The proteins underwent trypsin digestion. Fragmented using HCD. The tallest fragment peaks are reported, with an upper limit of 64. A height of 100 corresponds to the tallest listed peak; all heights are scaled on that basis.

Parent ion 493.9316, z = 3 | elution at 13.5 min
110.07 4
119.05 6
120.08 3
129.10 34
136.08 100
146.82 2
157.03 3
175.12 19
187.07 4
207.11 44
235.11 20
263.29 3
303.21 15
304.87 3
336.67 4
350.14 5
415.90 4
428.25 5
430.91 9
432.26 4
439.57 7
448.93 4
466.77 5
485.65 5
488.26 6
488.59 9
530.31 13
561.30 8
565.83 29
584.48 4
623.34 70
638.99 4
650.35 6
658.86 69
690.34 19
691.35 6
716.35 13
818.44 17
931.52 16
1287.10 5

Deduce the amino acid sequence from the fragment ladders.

A neutral mass of 1478.773 Da follows from the precursor at m/z 493.9316 with charge 3+.

y series from the C-terminal end, starting value H2O + H+ (19.018):
y1 175.12: +156.10 = R
y2 303.21: +128.09 = K
y3 432.26: +129.05 = E
y4 561.30: +129.04 = E
y5 690.34: +129.04 = E
y6 818.44: +128.10 = K
y7 931.52: +113.08 = L/I
Gap from the last y ion to MH+: 548.26 = a gap, left open

b series from the N-terminal end, starting value H+ (1.007):
b2 235.11: +234.10 = a gap consistent with A + Y, or F + S, or H + P
b3 350.14: +115.03 = D

Across the two ladders, b 350.14 to the complement of y 931.52: 199.13 = a gap consistent with A + K

From these steps alone: [234.10 Da]D[199.13 Da]LKEEEKR. Any L could be I.

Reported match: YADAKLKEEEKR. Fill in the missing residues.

YA accounts for the 234.10 gap (calc. 234.100).
AK accounts for the 199.13 gap (calc. 199.132).
Peptide mass: 1478.773 Da (calculated).

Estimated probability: 0.99
Peak assignments:
175.12	y_1 +R
303.21	y_2 +K
432.26	y_3 +E
561.30	y_4 +E
690.34	y_5 +E
818.44	y_6 +K
931.52	y_7 +L
530.31	y_8^2 +K
565.83	y_9^2 +A
623.34	y_10^2 +D
415.90	y_10^3
658.86	y_11^2 +A
439.57	y_11^3
235.11	b_2 +YA
350.14	b_3 +D
336.67	y_5-H2O^2
650.35	y_11-NH3^2
207.11	a_2
488.26	prec-NH3^3
187.07	int(AD)
428.25	int(DAKL)
136.08	imm. Y
488.59	prec-NH3^3 isotope